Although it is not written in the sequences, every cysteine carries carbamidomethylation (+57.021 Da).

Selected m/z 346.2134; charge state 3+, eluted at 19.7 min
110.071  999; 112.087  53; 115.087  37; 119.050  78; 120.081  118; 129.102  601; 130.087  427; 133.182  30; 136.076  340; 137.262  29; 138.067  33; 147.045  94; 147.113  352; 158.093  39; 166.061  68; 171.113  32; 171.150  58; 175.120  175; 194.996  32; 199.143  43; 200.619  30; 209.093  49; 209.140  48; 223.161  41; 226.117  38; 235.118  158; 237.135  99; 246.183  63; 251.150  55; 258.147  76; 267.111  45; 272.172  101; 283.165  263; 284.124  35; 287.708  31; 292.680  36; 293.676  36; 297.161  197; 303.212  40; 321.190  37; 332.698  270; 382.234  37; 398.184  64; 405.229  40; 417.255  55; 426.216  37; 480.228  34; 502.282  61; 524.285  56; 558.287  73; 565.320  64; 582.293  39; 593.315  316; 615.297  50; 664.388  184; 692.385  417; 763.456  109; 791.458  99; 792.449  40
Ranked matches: {"HREGLVVVK": 0.99}
PTMs: none
Precursor error: -0.5 ppm
Intensity explained: 57%
Bond coverage: 5 of 8
Source protein: Phosphoinositide 3-kinase regulatory subunit 4 (PIK3R4, Q99570)
What each peak is: 110.071 = imm(H); 129.102 = y1-H2O+; 130.087 = y1-NH3+; 692.385 = b6+; 147.113 = y1+; 593.315 = b5+; 297.161 = b5++; 664.388 = a6+; 763.456 = a7+; 791.458 = b7+; 565.320 = a5+; 246.183 = y2+; 171.150 = int VV-CO; 112.087 = imm(R-NH3); 199.143 = int VV; 480.228 = b4+; 171.113 = int GL

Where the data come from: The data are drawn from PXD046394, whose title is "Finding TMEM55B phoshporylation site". The material is from Homo sapiens. Conditions of this sample: strain: U2OS; material: cells; genotype: TMEM55B wild type-GFP expression (adenovirus); treatment: sodium arsenite; dose: 300 µM; time: 2 h; extract: GFP pull-down, gel band, chymotrypsin digest. Instrument used: Orbitrap Fusion Lumos. Fragmentation used: HCD.